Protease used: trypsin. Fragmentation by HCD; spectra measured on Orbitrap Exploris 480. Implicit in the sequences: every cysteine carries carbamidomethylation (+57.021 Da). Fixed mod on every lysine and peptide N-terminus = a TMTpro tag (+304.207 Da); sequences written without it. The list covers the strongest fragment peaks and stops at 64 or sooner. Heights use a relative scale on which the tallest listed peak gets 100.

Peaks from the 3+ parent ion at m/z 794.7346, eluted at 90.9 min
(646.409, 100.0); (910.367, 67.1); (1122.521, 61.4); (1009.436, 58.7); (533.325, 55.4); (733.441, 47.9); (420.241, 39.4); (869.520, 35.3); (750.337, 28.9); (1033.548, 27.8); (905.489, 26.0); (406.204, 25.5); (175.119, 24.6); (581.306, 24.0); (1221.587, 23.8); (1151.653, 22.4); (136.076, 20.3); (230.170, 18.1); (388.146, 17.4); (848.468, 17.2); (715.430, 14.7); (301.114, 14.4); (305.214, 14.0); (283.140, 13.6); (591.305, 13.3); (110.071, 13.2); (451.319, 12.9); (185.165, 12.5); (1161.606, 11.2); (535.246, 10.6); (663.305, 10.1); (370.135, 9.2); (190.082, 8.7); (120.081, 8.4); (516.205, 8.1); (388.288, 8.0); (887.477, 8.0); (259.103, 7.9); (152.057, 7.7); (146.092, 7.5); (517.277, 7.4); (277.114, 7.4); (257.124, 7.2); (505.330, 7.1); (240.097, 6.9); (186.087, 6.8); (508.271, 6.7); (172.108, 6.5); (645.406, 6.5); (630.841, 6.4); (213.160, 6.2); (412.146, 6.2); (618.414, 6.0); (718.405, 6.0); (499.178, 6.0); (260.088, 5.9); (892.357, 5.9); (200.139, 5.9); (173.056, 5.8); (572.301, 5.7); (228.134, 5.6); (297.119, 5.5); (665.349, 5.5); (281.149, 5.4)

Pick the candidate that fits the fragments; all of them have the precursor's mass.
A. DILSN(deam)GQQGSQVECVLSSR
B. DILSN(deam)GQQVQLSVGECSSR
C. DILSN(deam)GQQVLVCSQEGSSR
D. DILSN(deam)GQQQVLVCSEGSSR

Choose C, DILSN(deam)GQQVLVCSQEGSSR. b and y ions matched in the spectrum: 10 for A, 11 for B, 17 for C and 12 for D.

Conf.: near certain, 99%
Peak identities: 175.119 is y1 +R, 406.204 is y4 +GSS, 535.246 is y5 +E, 663.305 is y6 +Q, 750.337 is y7 +S, 910.367 is y8 +C, 1009.436 is y9 +V, 1122.521 is y10 +L, 1221.587 is y11 +V, 420.241 is b1 +D, 533.325 is b2 +I, 646.409 is b3 +L, 733.441 is b4 +S, 848.468 is b5 +N(deam), 905.489 is b6 +G, 1033.548 is b7 +Q, 1161.606 is b8 +Q, 892.357 is y8-H2O, 715.430 is b4-H2O, 887.477 is b6-H2O, 505.330 is a2, 618.414 is a3, 173.056 is internal-N(deam)G, 185.165 is internal-VL-CO, 186.087 is internal-GQ, 200.139 is internal-QV-CO, 213.160 is internal-VL, 228.134 is internal-QV, 257.124 is internal-QQ, 260.088 is internal-SN(deam)G, 301.114 is internal-N(deam)GQ, 388.146 is internal-SN(deam)GQ, 305.214 is intact tag